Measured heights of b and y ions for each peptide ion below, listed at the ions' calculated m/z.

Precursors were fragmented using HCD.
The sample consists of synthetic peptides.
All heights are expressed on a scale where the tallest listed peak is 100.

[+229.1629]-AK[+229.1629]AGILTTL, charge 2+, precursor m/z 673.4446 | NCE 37
132.10 4.0 "y1"
233.15 26.0 "y2"
301.21 7.0 "b1"
334.20 3.0 "y3"
393.77 42.0 "b4++"
450.31 100.0 "b5++"
506.85 85.0 "b6++"
557.37 50.0 "b7++"
607.90 13.0 "b8++"
658.47 3.0 "b2"
729.50 2.0 "b3"
786.52 6.0 "b4"
899.61 9.0 "b5"
1012.69 6.0 "b6"
1045.68 1.0 "y8"
1113.74 2.0 "b7"

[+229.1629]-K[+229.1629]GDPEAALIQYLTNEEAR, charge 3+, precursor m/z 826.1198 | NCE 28
175.12 1.0 "y1"
246.16 3.0 "y2"
375.20 1.0 "y3"
380.24 100.0 "b3++"
493.29 5.0 "b5++"
504.24 1.0 "y4"
528.81 5.0 "b6++"
562.27 2.0 "y9++"
564.33 17.0 "b7++"
618.28 4.0 "y5"
618.81 2.0 "y10++"
620.87 42.0 "b8++"
677.41 35.0 "b9++"
719.33 10.0 "y6"
741.44 28.0 "b10++"
759.48 5.0 "b3"
822.97 15.0 "b11++"
832.42 10.0 "y7"
879.51 7.0 "b12++"
930.04 3.0 "b13++"
995.48 13.0 "y8"
1051.58 2.0 "b15++"
1116.10 3.0 "b16++"
1123.54 16.0 "y9"
1127.65 2.0 "b7"
1151.62 1.0 "b17++"
1236.62 9.0 "y10"
1240.73 2.0 "b8"
1349.71 2.0 "y11"
1353.81 2.0 "b9"
1420.74 2.0 "y12"
1491.78 1.0 "y13"
1717.88 9.0 "y15"

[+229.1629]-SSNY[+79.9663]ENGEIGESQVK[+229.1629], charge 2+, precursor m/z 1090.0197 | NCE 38
317.20 31.0 "b1"
376.28 100.0 "y1"
404.23 22.0 "b2"
475.34 38.0 "y2"
518.28 28.0 "b3"
603.40 18.0 "y3"
690.43 42.0 "y4"
761.31 17.0 "b4"
819.48 6.0 "y5"
876.50 50.0 "y6"
890.35 21.0 "b5"
989.58 22.0 "y7"
1004.39 16.0 "b6"
1061.41 8.0 "b7"
1118.63 5.0 "y8"
1175.65 26.0 "y9"
1190.46 24.0 "b8"
1289.69 11.0 "y10"
1303.54 9.0 "b9"
1360.56 3.0 "b10"
1418.73 4.0 "y11"
1489.60 6.0 "b11"
1704.70 2.0 "b13"

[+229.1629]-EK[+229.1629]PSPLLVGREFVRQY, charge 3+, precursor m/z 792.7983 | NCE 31
182.08 17.6 "y1"
310.14 11.8 "y2"
358.74 23.5 "b2++"
359.21 41.2 "b1"
407.27 5.9 "b3++"
450.78 47.1 "b4++"
466.24 11.8 "y3"
527.78 5.9 "y8++"
555.85 100.0 "b6++"
565.31 11.8 "y4"
612.39 100.0 "b7++"
633.85 5.9 "y10++"
661.93 58.8 "b8++"
690.44 70.6 "b9++"
712.38 29.4 "y5"
716.47 35.3 "b2"
768.49 29.4 "b10++"
782.44 5.9 "y13++"
830.96 64.7 "y14++"
833.01 23.5 "b11++"
841.42 29.4 "y6"
900.56 5.9 "b4"
906.54 5.9 "b12++"
956.08 17.6 "b13++"
1009.59 41.2 "y15++"
1054.54 11.8 "y8"

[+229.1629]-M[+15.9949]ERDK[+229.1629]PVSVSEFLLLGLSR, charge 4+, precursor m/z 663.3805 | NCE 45
175.12 43.0 "y1"
262.15 12.0 "y2"
375.24 8.0 "y3"
386.26 2.0 "y7++"
389.19 3.0 "b4++"
432.26 93.0 "y4"
473.27 3.0 "b8+++"
535.30 6.0 "b10+++"
545.34 100.0 "y5"
567.83 3.0 "y10++"
578.32 15.0 "b11+++"
625.38 7.0 "y15+++"
627.34 4.0 "b12+++"
658.42 79.0 "y6"
665.88 3.0 "b7++"
709.40 8.0 "b8++"
710.41 3.0 "y13++"
758.94 4.0 "y14++"
759.43 3.0 "b16+++"
771.51 32.0 "y7"
777.38 6.0 "b4"
802.45 8.0 "b10++"
866.97 23.0 "b11++"
918.58 15.0 "y8"
940.50 6.0 "b12++"
1047.62 5.0 "y9"
1134.65 7.0 "y10"
1137.65 1.0 "y18++"
1233.72 2.0 "y11"
1320.75 2.0 "y12"
1516.86 1.0 "b9"